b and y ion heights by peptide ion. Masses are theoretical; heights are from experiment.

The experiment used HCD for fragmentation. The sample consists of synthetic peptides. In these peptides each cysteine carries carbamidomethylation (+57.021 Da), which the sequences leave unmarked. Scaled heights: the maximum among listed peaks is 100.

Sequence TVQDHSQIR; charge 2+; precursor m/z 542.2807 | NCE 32
> 883.438;100 y7
> 796.358;4 b7
> 755.379;56 y6
> 640.353;49 y5
> 503.294;26 y4
> 491.757;26 y8^2
> 442.223;61 y7^2
> 416.262;8 y3
> 378.193;6 y6^2
> 329.182;8 b3
> 320.680;15 y5^2
> 288.203;5 y2
> 201.123;32 b2
> 175.119;16 y1

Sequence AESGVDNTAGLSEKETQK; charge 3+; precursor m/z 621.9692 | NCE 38
> 1420.691;8 y13
> 1305.664;8 y12
> 1191.622;13 y11
> 1090.574;54 y10
> 1019.537;79 y9
> 962.515;19 y8
> 849.431;71 y7
> 832.410;15 y16^2
> 762.399;21 y6
> 710.849;25 y13^2
> 653.336;13 y12^2
> 633.357;35 y5
> 596.314;15 y11^2
> 545.791;13 y10^2
> 510.272;10 y9^2
> 505.262;29 y4
> 481.761;4 y8^2
> 425.219;6 y7^2
> 376.219;29 y3
> 288.119;10 b3
> 275.171;8 y2
> 201.087;100 b2
> 147.113;37 y1

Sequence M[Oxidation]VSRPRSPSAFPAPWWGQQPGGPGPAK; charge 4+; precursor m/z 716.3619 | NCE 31
> 1179.591;7 y12
> 1092.034;4 b19^2
> 1060.521;2 y21^2
> 1028.005;9 b18^2
> 1014.515;3 b9
> 993.511;26 y11
> 963.975;11 b17^2
> 936.490;14 y10
> 935.464;14 b16^2
> 924.963;3 y18^2
> 842.425;87 b15^2
> 830.430;1 b7
> 808.431;9 y9
> 749.385;1 b14^2
> 731.865;2 y14^2
> 728.358;4 b19^3
> 700.859;75 b13^2
> 680.373;100 y8
> 665.340;1 b12^2
> 616.814;15 b11^2
> 590.299;1 y12^2
> 583.320;10 y7
> 543.280;2 b10^2
> 526.298;8 y6
> 469.277;8 y5
> 372.224;1 y4
> 340.690;17 y8^2
> 315.203;4 y3
> 147.113;4 y1

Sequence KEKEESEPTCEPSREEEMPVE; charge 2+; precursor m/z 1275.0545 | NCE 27
> 1347.573;6 b11
> 1331.578;2 y11
> 1218.531;2 b10
> 1211.007;13 y20^2
> 1202.536;13 y10
> 1201.528;42 b20^2
> 1151.994;6 b19^2
> 1146.486;22 y19^2
> 1103.467;100 b18^2
> 1058.500;3 b9
> 1037.947;16 b17^2
> 973.426;10 b16^2
> 860.400;38 b7
> 733.307;1 y6
> 731.357;4 b6
> 644.325;10 b5
> 515.282;4 b4
> 475.222;11 y4
> 386.240;4 b3
> 344.182;20 y3

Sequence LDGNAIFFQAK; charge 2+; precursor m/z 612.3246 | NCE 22
> 1110.558;24 y10
> 1077.536;2 b10
> 1006.499;2 b9
> 995.531;52 y9
> 938.509;10 y8
> 824.466;36 y7
> 753.429;74 y6
> 731.372;2 b7
> 640.345;100 y5
> 584.304;19 b6
> 555.783;2 y10^2
> 498.269;5 y9^2
> 493.277;29 y4
> 471.220;29 b5
> 400.183;14 b4
> 346.208;12 y3
> 286.140;7 b3
> 229.118;33 b2
> 218.150;10 y2
> 147.113;5 y1

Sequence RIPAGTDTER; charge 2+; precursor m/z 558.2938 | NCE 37
> 959.479;36 y9
> 941.469;24 b9
> 846.395;95 y8
> 812.426;16 b8
> 749.342;16 y7
> 711.378;100 b7
> 678.305;14 y6
> 596.352;10 b6
> 520.236;8 y4
> 423.701;26 y8^2
> 405.209;87 y3
> 270.192;19 b2
> 175.119;89 y1

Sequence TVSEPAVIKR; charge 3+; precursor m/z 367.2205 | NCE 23
> 683.456;34 y6
> 586.404;4 y5
> 515.366;5 y4
> 499.803;6 y9^2
> 450.269;75 y8^2
> 416.298;5 y3
> 406.753;2 y7^2
> 342.232;100 y6^2
> 303.214;1 y2
> 201.123;15 b2
> 175.119;2 y1